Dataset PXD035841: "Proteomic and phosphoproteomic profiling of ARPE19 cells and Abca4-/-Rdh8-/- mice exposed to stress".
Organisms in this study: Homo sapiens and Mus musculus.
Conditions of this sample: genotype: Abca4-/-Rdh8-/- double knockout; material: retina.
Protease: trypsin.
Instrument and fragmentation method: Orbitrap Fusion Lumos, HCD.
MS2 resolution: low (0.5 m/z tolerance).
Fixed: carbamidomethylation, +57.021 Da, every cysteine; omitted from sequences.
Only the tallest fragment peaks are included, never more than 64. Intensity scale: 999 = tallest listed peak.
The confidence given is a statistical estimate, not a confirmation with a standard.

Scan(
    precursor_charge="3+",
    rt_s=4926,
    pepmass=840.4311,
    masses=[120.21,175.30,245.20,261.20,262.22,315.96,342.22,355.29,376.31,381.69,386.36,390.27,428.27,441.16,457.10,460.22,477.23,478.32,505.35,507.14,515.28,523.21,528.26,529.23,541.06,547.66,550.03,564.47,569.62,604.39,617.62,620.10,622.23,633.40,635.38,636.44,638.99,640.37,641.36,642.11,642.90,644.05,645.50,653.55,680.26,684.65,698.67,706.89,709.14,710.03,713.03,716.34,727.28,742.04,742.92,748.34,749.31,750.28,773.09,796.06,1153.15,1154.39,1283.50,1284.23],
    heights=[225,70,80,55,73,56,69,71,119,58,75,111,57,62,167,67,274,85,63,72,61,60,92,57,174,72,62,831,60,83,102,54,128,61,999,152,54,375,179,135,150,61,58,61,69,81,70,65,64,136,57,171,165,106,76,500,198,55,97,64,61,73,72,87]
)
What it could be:
1) APSVSVVSPNTDEFLDLLASSQSR (99%)
PTMs: none
Calculated monoisotopic mass: 2518.2551 Da
Error: +6.5 ppm
Matched intensity: 65%
Bond coverage: 14 of 23
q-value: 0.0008
Organism: Mus musculus
Annotated peaks: y6 = 635.38; y5 = 564.47; y7 = 748.34; b7 = 640.37; y4 = 477.23; immonium F = 120.21; y7 isotope = 749.31; b7 isotope = 641.36; b6 = 541.06; b14++ = 716.34; b8 = 727.28; y6 isotope = 636.44; b13++ = 642.11; b7-H2O = 622.23; y3 = 390.27; y4 isotope = 478.32; y2-NH3 = 245.20; y2 = 262.22; b12 = 1154.39; b13 = 1283.50; b4 = 355.29; y1 = 175.30; y4-NH3 = 460.22; b14-H2O++ = 706.89; b13-H2O++ = 633.40; b6-H2O = 523.21